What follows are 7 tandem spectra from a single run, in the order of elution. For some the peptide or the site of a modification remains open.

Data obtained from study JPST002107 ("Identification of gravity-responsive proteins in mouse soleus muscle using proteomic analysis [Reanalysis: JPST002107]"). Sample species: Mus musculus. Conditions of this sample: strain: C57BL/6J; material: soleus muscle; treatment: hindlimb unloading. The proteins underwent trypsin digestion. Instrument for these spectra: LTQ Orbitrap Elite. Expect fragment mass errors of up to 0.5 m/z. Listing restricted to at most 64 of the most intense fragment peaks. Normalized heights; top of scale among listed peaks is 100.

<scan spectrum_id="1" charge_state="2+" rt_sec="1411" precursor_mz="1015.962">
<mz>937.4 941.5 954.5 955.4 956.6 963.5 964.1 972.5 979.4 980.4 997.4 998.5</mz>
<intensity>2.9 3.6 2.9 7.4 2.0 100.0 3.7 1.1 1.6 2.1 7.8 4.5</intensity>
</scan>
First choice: SAETEK(cam)EMATMKEEFGR [speculative, 10%]; or (cam)-SAETEKEMATMKEEFGR [speculative, 5%]; or SAE(cam)TEKEMATMKEEFGR [speculative, 5%]; or SAETEKE(cam)MATMKEEFGR [speculative, 5%]; or another sequence or form [fair, 75%]
Too few site-determining ions to place the modification firmly.
Interpreted peaks for the leading candidate:
  963.5 b(8)+
  997.4 y(8)+
  998.5 y(8)+ M+1
  980.4 y(8)-NH3+
  979.4 y(8)-H2O+

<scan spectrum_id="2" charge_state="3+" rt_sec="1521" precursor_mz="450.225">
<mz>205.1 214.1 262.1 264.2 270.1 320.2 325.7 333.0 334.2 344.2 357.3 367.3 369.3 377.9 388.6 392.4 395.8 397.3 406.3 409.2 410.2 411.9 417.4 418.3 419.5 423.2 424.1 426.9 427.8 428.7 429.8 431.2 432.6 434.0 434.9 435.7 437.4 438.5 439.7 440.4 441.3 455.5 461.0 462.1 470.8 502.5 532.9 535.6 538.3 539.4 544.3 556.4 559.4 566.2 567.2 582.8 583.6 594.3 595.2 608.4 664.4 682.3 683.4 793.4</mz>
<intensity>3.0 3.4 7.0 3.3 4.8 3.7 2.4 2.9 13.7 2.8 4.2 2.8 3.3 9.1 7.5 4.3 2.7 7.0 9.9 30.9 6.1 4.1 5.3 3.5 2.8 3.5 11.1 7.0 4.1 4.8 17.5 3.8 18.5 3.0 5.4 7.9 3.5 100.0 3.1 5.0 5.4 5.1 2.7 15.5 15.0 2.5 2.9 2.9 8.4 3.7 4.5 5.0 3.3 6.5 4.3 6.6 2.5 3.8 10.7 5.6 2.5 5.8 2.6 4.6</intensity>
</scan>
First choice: GRLQTE(-h2o)SGEFSR [fair, 80%]; or GRLQTES(-h2o)GEFSR [speculative, 5%]
Too few site-determining ions to place the modification firmly.
Organism: Mus musculus
Interpreted peaks for the leading candidate:
  409.2 y(3)+
  470.8 b(9)++
  334.2 b(6)++
  595.2 y(5)+
  406.3 b(8)++
  377.9 b(7)++
  538.3 y(4)+
  262.1 y(2)+
  410.2 y(3)+ M+1
  682.3 y(6)+
  556.4 b(5)+
  539.4 y(4)+ M+1
  214.1 b(2)+
  683.4 y(6)+ M+1

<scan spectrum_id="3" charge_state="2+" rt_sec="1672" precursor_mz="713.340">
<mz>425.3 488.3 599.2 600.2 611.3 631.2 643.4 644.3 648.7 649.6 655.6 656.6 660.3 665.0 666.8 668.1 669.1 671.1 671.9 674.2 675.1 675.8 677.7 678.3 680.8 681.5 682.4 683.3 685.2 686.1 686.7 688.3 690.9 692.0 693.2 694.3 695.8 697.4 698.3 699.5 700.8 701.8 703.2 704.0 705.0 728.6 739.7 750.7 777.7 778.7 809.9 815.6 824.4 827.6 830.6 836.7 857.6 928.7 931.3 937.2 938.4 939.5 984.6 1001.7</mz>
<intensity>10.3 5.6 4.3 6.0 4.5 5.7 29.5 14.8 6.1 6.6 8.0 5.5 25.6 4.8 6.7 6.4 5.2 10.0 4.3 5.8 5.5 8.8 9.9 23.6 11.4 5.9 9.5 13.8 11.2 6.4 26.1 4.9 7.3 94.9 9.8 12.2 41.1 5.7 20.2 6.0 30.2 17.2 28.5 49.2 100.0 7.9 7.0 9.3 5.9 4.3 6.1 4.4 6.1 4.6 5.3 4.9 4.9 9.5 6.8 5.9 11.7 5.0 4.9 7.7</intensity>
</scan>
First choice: no peptide assigned

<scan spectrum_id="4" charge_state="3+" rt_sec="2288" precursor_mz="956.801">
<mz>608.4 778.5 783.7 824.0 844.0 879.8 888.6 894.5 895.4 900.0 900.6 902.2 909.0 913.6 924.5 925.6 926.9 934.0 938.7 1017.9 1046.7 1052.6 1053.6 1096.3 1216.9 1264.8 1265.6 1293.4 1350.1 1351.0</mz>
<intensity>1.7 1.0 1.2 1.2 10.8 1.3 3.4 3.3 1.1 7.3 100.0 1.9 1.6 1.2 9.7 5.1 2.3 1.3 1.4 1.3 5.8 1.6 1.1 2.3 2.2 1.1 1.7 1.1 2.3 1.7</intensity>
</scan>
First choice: GLP(ox)GPP(ox)GAVGPAGKDGEAGAQGAP(ox)GPAGPAGER [speculative, 30%]; or another sequence or form [fair, 70%]
Interpreted peaks:
  924.5 y(10)+
  900.0 b(21)-H2O++
  925.6 y(10)+ M+1
  1350.1 y(31)++

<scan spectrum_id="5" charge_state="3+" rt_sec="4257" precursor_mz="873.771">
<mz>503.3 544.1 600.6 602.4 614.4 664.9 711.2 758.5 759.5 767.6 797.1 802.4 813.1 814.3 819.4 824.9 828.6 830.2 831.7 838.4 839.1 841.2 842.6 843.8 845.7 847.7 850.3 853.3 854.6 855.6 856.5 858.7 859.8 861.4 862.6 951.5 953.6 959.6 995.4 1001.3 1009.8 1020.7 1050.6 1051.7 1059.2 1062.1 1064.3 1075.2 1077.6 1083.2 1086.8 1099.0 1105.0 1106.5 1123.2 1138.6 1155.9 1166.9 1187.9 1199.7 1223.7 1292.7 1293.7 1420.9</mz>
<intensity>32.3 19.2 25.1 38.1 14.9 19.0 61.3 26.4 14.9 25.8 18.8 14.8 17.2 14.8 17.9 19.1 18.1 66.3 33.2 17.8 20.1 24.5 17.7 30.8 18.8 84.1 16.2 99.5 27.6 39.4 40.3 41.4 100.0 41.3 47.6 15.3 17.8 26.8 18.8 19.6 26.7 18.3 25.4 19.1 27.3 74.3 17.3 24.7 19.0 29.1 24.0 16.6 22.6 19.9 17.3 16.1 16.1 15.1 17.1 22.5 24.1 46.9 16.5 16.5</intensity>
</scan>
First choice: KK(carb)LETDISQIQGEM(ox)EDIVQEAR [tentative, 40%]; or K(carb)KLETDISQIQGEM(ox)EDIVQEAR [tentative, 40%]; or (carb)-KKLETDISQIQGEM(ox)EDIVQEAR [speculative, 5%]
Too few site-determining ions to place the modification firmly.
Interpreted peaks for the leading candidate:
  711.2 y(12)++
  1292.7 y(11)+
  602.4 y(5)+
  831.7 y(14)++
  503.3 y(4)+
  1059.2 b(18)++
  959.6 y(8)+
  1009.8 b(17)++
  758.5 b(6)+
  767.6 y(13)++
  600.6 b(10)++
  1199.7 b(10)+
  1106.5 y(9)+
  544.1 b(9)++
  1123.2 b(19)++
  1187.9 b(20)++
  1293.7 y(11)+ M+1
  759.5 b(6)+ M+1

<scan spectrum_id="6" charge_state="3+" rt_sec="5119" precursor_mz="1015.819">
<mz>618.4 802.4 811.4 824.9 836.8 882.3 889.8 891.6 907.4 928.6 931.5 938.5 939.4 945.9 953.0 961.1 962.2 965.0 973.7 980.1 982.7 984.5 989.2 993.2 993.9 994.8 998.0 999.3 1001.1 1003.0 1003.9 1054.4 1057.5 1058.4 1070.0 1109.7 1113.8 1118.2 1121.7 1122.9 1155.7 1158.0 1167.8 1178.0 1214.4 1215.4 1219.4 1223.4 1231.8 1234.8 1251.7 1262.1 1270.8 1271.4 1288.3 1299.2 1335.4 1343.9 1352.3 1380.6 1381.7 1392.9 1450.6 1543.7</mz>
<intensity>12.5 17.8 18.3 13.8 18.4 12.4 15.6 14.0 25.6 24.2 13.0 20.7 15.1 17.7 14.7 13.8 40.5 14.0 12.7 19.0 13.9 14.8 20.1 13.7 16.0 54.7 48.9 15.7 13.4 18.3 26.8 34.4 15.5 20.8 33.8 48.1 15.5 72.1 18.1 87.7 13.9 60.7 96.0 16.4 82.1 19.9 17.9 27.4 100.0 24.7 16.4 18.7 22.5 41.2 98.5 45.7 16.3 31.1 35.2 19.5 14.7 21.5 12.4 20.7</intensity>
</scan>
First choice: NDLQLQVQSEAD(cam)SLADAEERC(cam)DQLIK [speculative, 20%]; or NDLQLQVQSEADSLAD(cam)AEERC(cam)DQLIK [speculative, 5%]; or another sequence or form [fair, 75%]
Too few site-determining ions to place the modification firmly.
Interpreted peaks for the leading candidate:
  1231.8 y(21)++
  1288.3 y(22)++
  1167.8 y(20)++
  1118.2 y(19)++
  1352.3 y(23)++
  1054.4 y(18)++
  928.6 b(17)++
  1380.6 b(12)-H2O+
  811.4 b(7)+
  945.9 y(16)++
  1057.5 b(19)++
  1381.7 b(12)-H2O+ M+1
  1155.7 b(10)+
  824.9 y(14)++
  993.2 b(18)++
  1450.6 b(25)++

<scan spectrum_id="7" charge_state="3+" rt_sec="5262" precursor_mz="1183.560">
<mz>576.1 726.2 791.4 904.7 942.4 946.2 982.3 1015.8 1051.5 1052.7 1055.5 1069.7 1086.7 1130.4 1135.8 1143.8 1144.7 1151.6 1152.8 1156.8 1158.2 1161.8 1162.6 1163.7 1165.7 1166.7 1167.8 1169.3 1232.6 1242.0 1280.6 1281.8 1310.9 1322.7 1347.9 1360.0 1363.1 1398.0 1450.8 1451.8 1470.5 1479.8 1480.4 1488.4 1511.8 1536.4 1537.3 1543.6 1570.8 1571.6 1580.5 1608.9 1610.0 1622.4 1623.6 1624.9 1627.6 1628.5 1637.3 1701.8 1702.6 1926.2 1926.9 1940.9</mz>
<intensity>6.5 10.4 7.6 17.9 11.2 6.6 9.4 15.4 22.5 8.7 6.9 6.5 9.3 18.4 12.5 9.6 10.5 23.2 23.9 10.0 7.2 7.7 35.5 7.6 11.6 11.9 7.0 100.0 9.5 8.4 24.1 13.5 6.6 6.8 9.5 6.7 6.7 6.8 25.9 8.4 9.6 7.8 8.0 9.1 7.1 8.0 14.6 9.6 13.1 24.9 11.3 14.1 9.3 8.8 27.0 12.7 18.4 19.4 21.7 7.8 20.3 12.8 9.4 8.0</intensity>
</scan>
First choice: FRC(cam)PETLFQPSFIGMESAGIH(cam)ETTYNSIMK [speculative, 25%]; or FRC(cam)PETLFQPSFIGMESAGIHE(cam)TTYNSIMK [speculative, 10%]; or another sequence or form [fair, 65%]
Too few site-determining ions to place the modification firmly.
Interpreted peaks for the leading candidate:
  1162.6 b(9)-NH3+
  1623.6 y(28)++
  1450.8 y(12)+
  1280.6 y(10)+
  1151.6 a(9)+
  1051.5 b(8)+
  1627.6 b(28)-H2O++
  904.7 b(7)+
  1608.9 y(14)+
  1281.8 y(10)+ M+1
  1570.8 b(27)-H2O++
  726.2 y(12)++
  1470.5 b(25)-H2O++
  1543.6 y(27)++
  1610.0 y(14)+ M+1
  1086.7 y(9)+
  1052.7 b(8)+ M+1
  1451.8 y(12)+ M+1
  1536.4 b(26)++
  1940.9 b(16)+
  1161.8 b(9)-H2O+
  1163.7 b(9)-NH3+ M+1
  791.4 b(6)+
  1398.0 b(24)++